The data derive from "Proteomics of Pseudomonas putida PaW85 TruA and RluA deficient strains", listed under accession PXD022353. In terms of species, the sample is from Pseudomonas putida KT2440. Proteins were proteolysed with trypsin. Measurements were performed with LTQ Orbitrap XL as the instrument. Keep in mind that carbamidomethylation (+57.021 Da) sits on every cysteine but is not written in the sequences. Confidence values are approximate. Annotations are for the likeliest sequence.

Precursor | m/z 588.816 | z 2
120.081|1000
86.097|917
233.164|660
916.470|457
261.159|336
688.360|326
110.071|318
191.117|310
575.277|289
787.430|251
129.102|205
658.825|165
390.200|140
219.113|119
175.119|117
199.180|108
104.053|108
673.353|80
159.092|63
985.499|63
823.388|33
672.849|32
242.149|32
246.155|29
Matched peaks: y(1) +R (175.119), y(2) +A (246.155), y(5) +AEE (575.277), y(6) +L (688.360), y(7) +V (787.430), y(8) +E (916.470), b(2) +FL (261.159), b(3) +E (390.200), a(2) (233.164), immonium L/I (86.097), immonium F (120.081)
Best match: FLEVLAEEAR (99%)
Mods: none
Formula: C53H85N13O17
Theoretical neutral mass: 1175.6186 Da
Share of listed intensity explained: 73%
Protein's organism: Pseudomonas putida
Residues the ladder does not order: F1-L2, A6-E8